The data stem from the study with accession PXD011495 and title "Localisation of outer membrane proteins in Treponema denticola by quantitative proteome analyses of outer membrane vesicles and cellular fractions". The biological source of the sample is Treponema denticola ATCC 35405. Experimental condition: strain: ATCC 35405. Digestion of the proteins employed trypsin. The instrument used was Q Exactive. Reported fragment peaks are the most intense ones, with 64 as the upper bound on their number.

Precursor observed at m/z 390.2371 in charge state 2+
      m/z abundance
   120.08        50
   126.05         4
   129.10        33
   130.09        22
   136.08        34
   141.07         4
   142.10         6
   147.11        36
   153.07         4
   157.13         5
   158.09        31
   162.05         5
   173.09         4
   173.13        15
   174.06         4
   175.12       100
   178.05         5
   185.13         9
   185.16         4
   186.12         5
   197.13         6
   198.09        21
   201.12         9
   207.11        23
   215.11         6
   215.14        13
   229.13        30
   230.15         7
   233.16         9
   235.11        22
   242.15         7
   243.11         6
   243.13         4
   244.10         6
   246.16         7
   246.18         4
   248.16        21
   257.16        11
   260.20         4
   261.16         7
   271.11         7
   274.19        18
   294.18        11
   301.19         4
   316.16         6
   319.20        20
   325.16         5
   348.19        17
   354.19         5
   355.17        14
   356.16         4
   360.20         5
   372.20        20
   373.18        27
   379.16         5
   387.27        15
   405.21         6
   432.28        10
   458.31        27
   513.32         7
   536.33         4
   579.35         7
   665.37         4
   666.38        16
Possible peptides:
#1 ISFLATK: almost certain
PTMs: none
Elemental formula: C37H62N8O10
Monoisotopic mass: 778.4589 Da
Error: +1.0 ppm
Explained intensity: 31%
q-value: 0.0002
Protein match: TPR domain protein (TDE_1220, Q73ND5)
Interpreted peaks: 120.08 -> immonium F | 147.11 -> y1 | 129.10 -> y1-H2O | 130.09 -> y1-NH3 | 248.16 -> y2 | 319.20 -> y3 | 348.19 -> b3 | 666.38 -> y6 | 173.13 -> a2 | 432.28 -> y4 | 201.12 -> b2 | 230.15 -> y2-H2O | 579.35 -> y5 | 301.19 -> y3-H2O